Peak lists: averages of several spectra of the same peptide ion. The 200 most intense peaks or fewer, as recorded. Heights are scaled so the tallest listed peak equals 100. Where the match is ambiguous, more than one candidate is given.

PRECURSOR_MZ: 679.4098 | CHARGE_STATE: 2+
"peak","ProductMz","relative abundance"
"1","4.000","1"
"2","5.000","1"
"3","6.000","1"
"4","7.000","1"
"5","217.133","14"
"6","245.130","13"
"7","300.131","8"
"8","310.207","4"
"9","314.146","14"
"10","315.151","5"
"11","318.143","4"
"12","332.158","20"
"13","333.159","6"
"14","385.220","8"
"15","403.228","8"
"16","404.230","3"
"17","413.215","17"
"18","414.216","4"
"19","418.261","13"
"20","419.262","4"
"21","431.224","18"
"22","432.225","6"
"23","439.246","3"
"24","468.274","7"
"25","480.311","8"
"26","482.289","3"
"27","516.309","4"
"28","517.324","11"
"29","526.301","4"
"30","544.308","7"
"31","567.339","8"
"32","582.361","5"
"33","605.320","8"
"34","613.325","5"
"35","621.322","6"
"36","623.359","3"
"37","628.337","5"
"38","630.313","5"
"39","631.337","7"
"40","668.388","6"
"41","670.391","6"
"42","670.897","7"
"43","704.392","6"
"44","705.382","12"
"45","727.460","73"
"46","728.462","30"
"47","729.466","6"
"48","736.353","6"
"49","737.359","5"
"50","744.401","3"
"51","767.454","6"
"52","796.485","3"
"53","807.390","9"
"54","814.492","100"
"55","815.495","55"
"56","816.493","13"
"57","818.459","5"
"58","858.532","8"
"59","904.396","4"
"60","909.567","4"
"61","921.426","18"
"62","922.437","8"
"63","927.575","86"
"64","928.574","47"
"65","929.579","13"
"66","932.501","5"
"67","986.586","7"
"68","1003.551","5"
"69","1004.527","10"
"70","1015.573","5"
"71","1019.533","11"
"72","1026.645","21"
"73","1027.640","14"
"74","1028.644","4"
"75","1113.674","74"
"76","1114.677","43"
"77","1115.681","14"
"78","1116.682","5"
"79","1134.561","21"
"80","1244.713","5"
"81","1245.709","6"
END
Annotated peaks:
217.133	a2
245.130	b2
300.131	int MSV-H2O
310.207	int PLV
314.146	b3-H2O
315.151	b3-H2O isotope
318.143	int MSV
332.158	b3
333.159	b3 isotope
403.228	a4
404.230	a4 isotope
413.215	b4-H2O
414.216	b4-H2O isotope
418.261	y4
419.262	y4 isotope
431.224	b4
432.225	b4 isotope
480.311	int PLVAV
516.309	a5
517.324	y5
526.301	b5-H2O
544.308	b5
613.325	b6-H2O
631.337	b6
670.391	p-H2O++
670.897	p-H2O++ isotope
727.460	y7
728.462	y7 isotope
729.466	y7 2nd isotope
796.485	y8-H2O
814.492	y8
815.495	y8 isotope
816.493	y8 2nd isotope
909.567	y9-H2O
927.575	y9
928.574	y9 isotope
929.579	y9 2nd isotope
1026.645	y10
1027.640	y10 isotope
1028.644	y10 2nd isotope
1113.674	y11
1114.677	y11 isotope
1115.681	y11 2nd isotope
1116.682	y11 3rd isotope
1244.713	y12
1245.709	y12 isotope
Proposed peptide: IMSVLSPLVAVTK
Confidence: 99%
Explained intensity: 79% | Bond coverage: 8 of 12 | Order not shown by the fragments: P7-L8, A10-K13

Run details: The biological material was derived from Zea mays. Fragmentation | CID.